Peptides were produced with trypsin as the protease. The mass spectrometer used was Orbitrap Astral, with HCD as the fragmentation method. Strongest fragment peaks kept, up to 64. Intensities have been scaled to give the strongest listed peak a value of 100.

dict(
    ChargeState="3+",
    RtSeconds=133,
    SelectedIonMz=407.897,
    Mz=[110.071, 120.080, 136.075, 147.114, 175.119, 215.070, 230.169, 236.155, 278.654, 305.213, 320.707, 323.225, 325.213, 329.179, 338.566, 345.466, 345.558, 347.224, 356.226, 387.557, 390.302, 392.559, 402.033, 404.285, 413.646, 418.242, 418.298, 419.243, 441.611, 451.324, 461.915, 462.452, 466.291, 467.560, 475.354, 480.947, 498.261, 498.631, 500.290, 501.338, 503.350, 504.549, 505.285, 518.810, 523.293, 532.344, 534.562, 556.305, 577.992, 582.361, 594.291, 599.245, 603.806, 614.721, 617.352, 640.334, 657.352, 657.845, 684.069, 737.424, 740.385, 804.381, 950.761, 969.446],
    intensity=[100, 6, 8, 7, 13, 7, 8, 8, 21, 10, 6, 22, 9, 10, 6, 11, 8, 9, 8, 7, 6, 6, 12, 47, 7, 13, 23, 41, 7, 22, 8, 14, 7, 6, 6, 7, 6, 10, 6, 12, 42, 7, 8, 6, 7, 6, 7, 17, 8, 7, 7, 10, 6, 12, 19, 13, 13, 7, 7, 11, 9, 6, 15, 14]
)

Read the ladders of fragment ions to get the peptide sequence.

The precursor's neutral mass is 1220.669 Da, given m/z 407.897 and charge 3+.

We read the y series from the C-terminus, starting from water plus a proton (19.018):
y1 175.119: +156.101 = R
y3 419.243: +244.124 = a gap (could be F + P, or L/I + M, in either order)
y4 556.305: +137.062 = H
y5 657.352: +101.047 = T
y6 804.381: +147.029 = M(+15.99)
Difference between MH+ and the last y ion: 417.30 = L/I with the terminal +304.21

These singly charged ions give only part of the sequence: (+304.21)-LM(+15.99)TH[gap 244.124]R. Any L could be I.

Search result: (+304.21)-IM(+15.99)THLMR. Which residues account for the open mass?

244.124: LM, 244.125 by calculation
Total: 1220.669 Da calculated, 1220.669 Da from the precursor.

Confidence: 95%
Interpreted peaks:
m/z 110.071: immonium H
m/z 419.243: y3
m/z 418.298: b1
m/z 278.654: y4++
m/z 556.305: y4
m/z 640.334: y5-NH3
m/z 175.119: y1
m/z 657.352: y5
m/z 501.338: b2-CH4SO
m/z 329.179: y5++
m/z 305.213: whole tag
m/z 740.385: y6-CH4SO
m/z 804.381: y6
m/z 390.302: a1